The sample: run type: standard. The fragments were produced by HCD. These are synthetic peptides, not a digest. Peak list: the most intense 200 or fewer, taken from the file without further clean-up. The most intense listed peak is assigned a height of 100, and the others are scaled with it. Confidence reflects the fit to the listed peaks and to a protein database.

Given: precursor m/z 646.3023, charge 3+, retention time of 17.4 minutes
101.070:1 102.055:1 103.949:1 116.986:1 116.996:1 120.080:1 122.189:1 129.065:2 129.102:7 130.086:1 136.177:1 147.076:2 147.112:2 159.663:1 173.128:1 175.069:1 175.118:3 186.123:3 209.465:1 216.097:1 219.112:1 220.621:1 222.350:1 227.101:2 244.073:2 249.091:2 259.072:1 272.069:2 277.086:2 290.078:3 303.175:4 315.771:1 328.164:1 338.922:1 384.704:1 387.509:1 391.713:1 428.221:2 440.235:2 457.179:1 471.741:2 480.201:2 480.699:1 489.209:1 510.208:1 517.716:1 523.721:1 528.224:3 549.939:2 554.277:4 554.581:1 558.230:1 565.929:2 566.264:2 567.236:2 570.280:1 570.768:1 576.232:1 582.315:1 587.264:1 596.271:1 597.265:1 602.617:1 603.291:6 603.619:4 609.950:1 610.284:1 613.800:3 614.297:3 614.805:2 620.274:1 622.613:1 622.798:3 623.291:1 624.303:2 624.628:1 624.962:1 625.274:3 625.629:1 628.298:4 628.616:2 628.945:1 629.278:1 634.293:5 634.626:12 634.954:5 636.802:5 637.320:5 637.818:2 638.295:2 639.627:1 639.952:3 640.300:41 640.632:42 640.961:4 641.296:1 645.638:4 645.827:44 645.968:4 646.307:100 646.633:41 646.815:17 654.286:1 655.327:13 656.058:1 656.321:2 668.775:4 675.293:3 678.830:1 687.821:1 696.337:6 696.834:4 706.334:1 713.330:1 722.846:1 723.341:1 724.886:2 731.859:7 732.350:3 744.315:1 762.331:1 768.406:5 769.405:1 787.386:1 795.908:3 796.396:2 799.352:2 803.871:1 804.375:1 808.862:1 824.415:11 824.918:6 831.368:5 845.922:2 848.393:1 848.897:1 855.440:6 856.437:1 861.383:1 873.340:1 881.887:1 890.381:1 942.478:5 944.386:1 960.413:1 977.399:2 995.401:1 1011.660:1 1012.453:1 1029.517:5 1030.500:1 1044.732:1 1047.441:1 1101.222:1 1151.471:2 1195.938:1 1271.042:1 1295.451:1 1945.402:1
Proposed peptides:
1) EC(+57.02)GKAFSQSSSLTNHQR [0.99]
Modifications: carbamidomethylation on C2
Chemical formula: C78H125N27O29S
Measured neutral mass: 1935.885 Da
Fragment ions: immonium Q (101.070), a1 (102.055), immonium F (120.080), int. SS-CO (147.076), int. SS (175.069), y1 (175.118), int. GK (186.123), int. SQ (216.097), int. AF (219.112), y3 2+ (220.621), b2-H2O (272.069), b2 (290.078), y2 (303.175), y5 2+ (328.164), y6 2+ (384.704), y7 2+ (428.221), y3 (440.235), b4-H2O (457.179), y8 2+ (471.741), b9-H2O 2+ (489.209), b5-H2O (528.224), y15 3+ (549.939), y4 (554.277), y10-H2O 2+ (570.280), y10-NH3 2+ (570.768), b11-H2O 2+ (576.232), y11-H2O 2+ (613.800), y11-H2O 2+ M+1 (614.297), y11 2+ (622.798), y5-H2O (637.320), y5-NH3 (638.295), prec-H2O 3+ (640.300), prec-H2O 3+ M+1 (640.632), prec-H2O 3+ M+2 (640.961), prec-H2O 3+ M+3 (641.296), y5 (655.327), b6-H2O (675.293), y12-NH3 2+ (687.821), y12 2+ (696.337), y12 2+ M+1 (696.834), y13-H2O 2+ (722.846), y13-NH3 2+ (723.341), y13 2+ (731.859), b7-H2O (762.331), y6 (768.406), y6 M+1 (769.405), y14-NH3 2+ (787.386), y14 2+ (795.908), b15-H2O 2+ (808.862), y15 2+ (824.415), y15 2+ M+1 (824.918), y7 (855.440), y7 M+1 (856.437), b16 2+ (881.887), b8-H2O (890.381), y8 (942.478), b9-H2O (977.399), y9 (1029.517), b11-H2O (1151.471)